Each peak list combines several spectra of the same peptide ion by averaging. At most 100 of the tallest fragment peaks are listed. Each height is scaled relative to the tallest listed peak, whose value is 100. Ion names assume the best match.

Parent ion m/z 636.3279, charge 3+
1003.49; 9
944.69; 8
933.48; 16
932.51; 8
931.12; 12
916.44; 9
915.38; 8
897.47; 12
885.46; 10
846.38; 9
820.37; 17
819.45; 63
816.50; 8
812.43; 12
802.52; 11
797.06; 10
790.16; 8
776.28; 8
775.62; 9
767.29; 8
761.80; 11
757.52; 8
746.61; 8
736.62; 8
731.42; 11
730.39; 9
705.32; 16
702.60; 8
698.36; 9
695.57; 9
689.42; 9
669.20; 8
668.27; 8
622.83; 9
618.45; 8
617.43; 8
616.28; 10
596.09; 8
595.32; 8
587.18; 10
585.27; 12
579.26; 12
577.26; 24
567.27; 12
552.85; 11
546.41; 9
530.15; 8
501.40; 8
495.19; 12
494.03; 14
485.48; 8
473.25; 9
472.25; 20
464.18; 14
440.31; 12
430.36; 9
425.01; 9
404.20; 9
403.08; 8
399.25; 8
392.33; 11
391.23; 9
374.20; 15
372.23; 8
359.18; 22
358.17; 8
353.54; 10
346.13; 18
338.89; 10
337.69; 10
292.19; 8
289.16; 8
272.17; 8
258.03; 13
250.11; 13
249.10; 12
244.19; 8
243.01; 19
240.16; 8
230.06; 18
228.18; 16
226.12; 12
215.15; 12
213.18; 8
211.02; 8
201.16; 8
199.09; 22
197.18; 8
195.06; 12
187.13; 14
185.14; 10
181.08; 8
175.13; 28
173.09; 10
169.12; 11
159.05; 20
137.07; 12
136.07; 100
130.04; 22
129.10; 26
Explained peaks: 136.07: imm(Y), 175.13: y1+, 213.18: b2-NH3+, 230.06: b2+, 359.18: b3+, 464.18: y3+, 472.25: b4+, 567.27: b5-H2O+, 577.26: y4+, 585.27: b5+, 698.36: b6+, 705.32: y5+, 802.52: b13++, 812.43: b7+, 819.45: y6+, 820.37: y6+ M+1, 932.51: y7+
Best candidate: TQELILNYINQLC(+57.02)ER - 99%
Share of listed intensity explained: 31%

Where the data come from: Source species: Zea mays. Fragmentation mode: HCD. Fragment m/z values are accurate only to about 0.5.